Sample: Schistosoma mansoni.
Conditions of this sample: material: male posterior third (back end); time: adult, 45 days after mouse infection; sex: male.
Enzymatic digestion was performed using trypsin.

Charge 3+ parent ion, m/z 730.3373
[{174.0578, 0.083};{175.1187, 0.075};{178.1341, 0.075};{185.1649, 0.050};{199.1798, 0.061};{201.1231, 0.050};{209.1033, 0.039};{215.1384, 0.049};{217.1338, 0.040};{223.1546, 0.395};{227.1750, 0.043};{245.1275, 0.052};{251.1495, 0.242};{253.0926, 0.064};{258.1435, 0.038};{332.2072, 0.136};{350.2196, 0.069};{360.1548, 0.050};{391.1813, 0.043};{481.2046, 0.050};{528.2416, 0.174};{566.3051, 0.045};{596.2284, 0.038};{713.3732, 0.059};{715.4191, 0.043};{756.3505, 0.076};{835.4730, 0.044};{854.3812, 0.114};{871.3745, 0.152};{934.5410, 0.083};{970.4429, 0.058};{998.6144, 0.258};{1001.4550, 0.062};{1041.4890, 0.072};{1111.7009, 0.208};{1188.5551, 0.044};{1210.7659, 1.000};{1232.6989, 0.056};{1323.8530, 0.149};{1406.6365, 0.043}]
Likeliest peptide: (ac)-MDPFLHAFFAVDLDHDEK [0.99]
PTMs: acetylation on the N-terminus
Molecular formula: C101H141N23O30S
Monoisotopic mass: 2187.9935 Da
Mass error: -1.6 ppm
Bond coverage: 10 of 17
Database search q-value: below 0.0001
From protein: Tegumental antigen (SmTAL11, G4VA28)
Position in protein: 1-18
Observed mass: 2187.990 Da
Residues the ladder does not order: D2-H6, L13-D14, D16-K18
Annotated peaks:
m/z 528.2416: y_4
m/z 871.3745: y_7
m/z 854.3812: b_7
m/z 174.0578: b_1
m/z 756.3505: y_6
m/z 1041.4890: y_9
m/z 1001.4550: b_8
m/z 713.3732: internal PFLHAF
m/z 970.4429: y_8
m/z 360.1548: internal DPF
m/z 481.2046: internal DLDH
m/z 566.3051: internal PFLHA
m/z 1188.5551: y_10
m/z 391.1813: y_3
m/z 1406.6365: y_12
m/z 258.1435: y_2-H2O
Probably co-isolated: HIVLGLIWQLIR (2+), giving y_1 175.1187, b_2 251.1495, b_3 350.2196, y_5 715.4191, y_8 998.6144, y_9 1111.7009, y_10 1210.7659, y_11 1323.8530